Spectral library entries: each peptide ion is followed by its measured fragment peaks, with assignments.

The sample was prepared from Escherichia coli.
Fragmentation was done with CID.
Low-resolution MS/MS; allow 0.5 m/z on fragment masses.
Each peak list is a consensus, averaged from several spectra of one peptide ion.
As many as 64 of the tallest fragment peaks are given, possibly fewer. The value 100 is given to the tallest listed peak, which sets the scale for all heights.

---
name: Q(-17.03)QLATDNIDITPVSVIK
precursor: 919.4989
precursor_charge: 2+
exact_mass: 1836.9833
mz_values: [446.30, 642.40, 643.40, 667.40, 735.20, 743.30, 744.40, 754.30, 782.90, 791.10, 799.90, 804.10, 809.80, 810.60, 811.40, 812.60, 823.60, 837.50, 849.60, 850.40, 855.50, 856.50, 857.50, 862.10, 867.40, 868.50, 876.70, 880.20, 891.50, 892.30, 902.60, 964.40, 965.50, 971.50, 972.60, 982.30, 983.40, 993.60, 1011.60, 1027.60, 1051.80, 1076.50, 1077.50, 1078.60, 1079.20, 1084.70, 1095.00, 1096.30, 1134.90, 1160.70, 1178.20, 1179.30, 1180.60, 1196.30, 1197.40, 1198.60, 1199.60, 1313.70, 1375.80, 1392.80, 1393.60, 1415.60, 1577.80, 1692.70]
intensity_values: [7, 55, 13, 7, 10, 100, 28, 6, 5, 8, 5, 8, 12, 40, 13, 4, 4, 6, 4, 9, 8, 7, 7, 5, 42, 21, 4, 7, 4, 4, 27, 9, 7, 40, 19, 12, 7, 6, 8, 4, 4, 25, 12, 11, 4, 8, 64, 36, 4, 4, 21, 9, 5, 21, 10, 5, 7, 6, 4, 5, 10, 5, 8, 6]
annotation: ["y4", "y6", "y6 isotope", null, null, "y7", "y7 isotope", "b7", null, "y15-18^2+", "y15^2+", null, null, null, null, null, null, null, null, "b8-17", null, null, null, null, "b8", "b8 isotope", null, null, null, null, null, "b9-18", "b9-18 isotope", "y9", "y9 isotope", "b9", "b9 isotope", null, null, null, null, null, null, null, null, "y10", null, null, null, null, null, null, "y11-18", "b11", "b11 isotope", null, null, "y12", null, "b13", null, null, null, null]
Certainty: 0.99

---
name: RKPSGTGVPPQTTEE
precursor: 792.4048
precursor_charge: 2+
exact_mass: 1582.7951
mz_values: [285.20, 323.20, 424.10, 553.30, 590.30, 594.80, 604.00, 609.40, 627.40, 636.30, 640.40, 645.60, 645.90, 654.50, 668.40, 669.40, 684.40, 696.20, 701.00, 704.30, 705.40, 710.00, 719.10, 719.90, 728.00, 739.30, 755.40, 756.40, 757.30, 761.70, 765.30, 766.40, 767.50, 770.10, 770.70, 774.60, 775.50, 783.40, 784.40, 801.30, 802.40, 880.40, 881.40, 1105.50, 1106.50, 1299.30, 1300.40]
intensity_values: [1, 1, 1, 2, 1, 1, 4, 1, 2, 2, 1, 4, 2, 11, 3, 2, 1, 1, 1, 3, 3, 7, 31, 2, 2, 2, 13, 8, 2, 2, 6, 6, 2, 1, 1, 7, 1, 100, 18, 3, 1, 3, 1, 4, 2, 3, 1]
annotation: [null, null, null, "b11^2+", null, null, "b12^2+", null, null, null, null, null, null, "b13^2+", null, null, null, null, null, "y6", null, null, "b14^2+", null, null, null, "a8", null, null, null, "b8-18", "b8-17", "b8-17 isotope", null, null, null, null, null, null, "y7", "y7 isotope", "b9", "b9 isotope", "b11", "b11 isotope", null, null]
Certainty: 0.99

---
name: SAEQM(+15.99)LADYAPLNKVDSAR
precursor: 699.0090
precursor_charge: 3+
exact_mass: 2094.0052
mz_values: [322.20, 333.20, 387.10, 448.30, 500.50, 501.60, 536.00, 547.30, 560.70, 563.20, 571.10, 597.70, 603.70, 617.60, 618.60, 619.20, 627.70, 628.40, 634.60, 640.60, 641.20, 643.00, 646.60, 647.00, 658.50, 666.10, 667.20, 670.00, 670.80, 672.30, 675.10, 676.30, 677.60, 678.30, 679.50, 680.20, 681.40, 682.40, 683.60, 685.40, 687.30, 688.30, 689.10, 710.60, 711.40, 767.20, 768.20, 840.70, 841.70, 872.70, 895.90, 896.60, 904.70, 905.70, 951.80, 960.20, 960.60, 969.00, 969.30, 970.20, 999.50, 1077.60, 1078.60, 1096.30]
intensity_values: [8, 11, 16, 8, 100, 34, 41, 10, 8, 9, 11, 23, 23, 49, 13, 9, 19, 14, 18, 22, 13, 16, 35, 15, 12, 8, 11, 15, 11, 10, 89, 38, 24, 19, 11, 22, 30, 15, 29, 9, 11, 9, 11, 52, 16, 88, 20, 80, 23, 10, 32, 25, 58, 22, 9, 13, 15, 39, 55, 24, 11, 10, 8, 10]
annotation: [null, "y3", null, "y4", "y9^2+", null, "y10^2+", "y5", null, "b5", null, null, null, "y11^2+", null, null, null, null, null, null, null, null, "y17^3+", null, null, "y12-18^2+", null, null, null, null, "y12^2+", null, null, null, null, null, null, null, null, null, null, null, null, "y13^2+", null, "y14^2+", null, "y15^2+", null, null, null, null, "y16^2+", null, null, null, null, null, "y17^2+", null, "y9", null, null, "b10"]
Certainty: 0.99